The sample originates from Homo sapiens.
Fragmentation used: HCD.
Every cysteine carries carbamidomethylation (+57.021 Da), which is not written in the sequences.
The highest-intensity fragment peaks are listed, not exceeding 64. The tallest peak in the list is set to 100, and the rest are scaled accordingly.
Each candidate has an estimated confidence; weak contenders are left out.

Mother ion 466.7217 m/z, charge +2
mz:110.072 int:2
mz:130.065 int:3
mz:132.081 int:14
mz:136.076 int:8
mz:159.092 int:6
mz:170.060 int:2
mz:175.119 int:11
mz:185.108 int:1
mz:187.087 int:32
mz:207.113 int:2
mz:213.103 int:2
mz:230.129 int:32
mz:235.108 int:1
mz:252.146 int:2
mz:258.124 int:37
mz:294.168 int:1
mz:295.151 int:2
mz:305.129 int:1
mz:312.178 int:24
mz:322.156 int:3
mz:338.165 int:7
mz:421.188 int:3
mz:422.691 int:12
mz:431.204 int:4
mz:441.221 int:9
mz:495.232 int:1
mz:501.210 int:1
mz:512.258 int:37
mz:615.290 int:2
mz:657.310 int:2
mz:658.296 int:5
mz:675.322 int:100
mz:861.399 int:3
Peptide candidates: {"AWYAEHR": 0.99}
PTMs: none; Chemical formula: C43H57N13O11; Theoretical neutral mass: 931.4300 Da; Precursor error: -1.3 ppm; Share of listed intensity explained: 83%; Bond coverage: 6 of 6
Annotation:
mz:110.072 int:2 <Imm-H>
mz:130.065 int:3 <n/a>
mz:132.081 int:14 <n/a>
mz:136.076 int:8 <Imm-Y>
mz:159.092 int:6 <Imm-W>
mz:170.060 int:2 <n/a>
mz:175.119 int:11 <y1>
mz:185.108 int:1 <n/a>
mz:187.087 int:32 <n/a>
mz:207.113 int:2 <internal-YA-CO>
mz:213.103 int:2 <n/a>
mz:230.129 int:32 <a2>
mz:235.108 int:1 <internal-YA>
mz:252.146 int:2 <n/a>
mz:258.124 int:37 <b2>
mz:294.168 int:1 <y2-H2O>
mz:295.151 int:2 <y2-NH3>
mz:305.129 int:1 <n/a>
mz:312.178 int:24 <y2>
mz:322.156 int:3 <n/a>
mz:338.165 int:7 <y5++>
mz:421.188 int:3 <b3>
mz:422.691 int:12 <y6-NH3++>
mz:431.204 int:4 <y6++>
mz:441.221 int:9 <y3>
mz:495.232 int:1 <y4-NH3>
mz:501.210 int:1 <internal-YAEH>
mz:512.258 int:37 <y4>
mz:615.290 int:2 <n/a>
mz:657.310 int:2 <y5-H2O>
mz:658.296 int:5 <y5-NH3>
mz:675.322 int:100 <y5>
mz:861.399 int:3 <y6>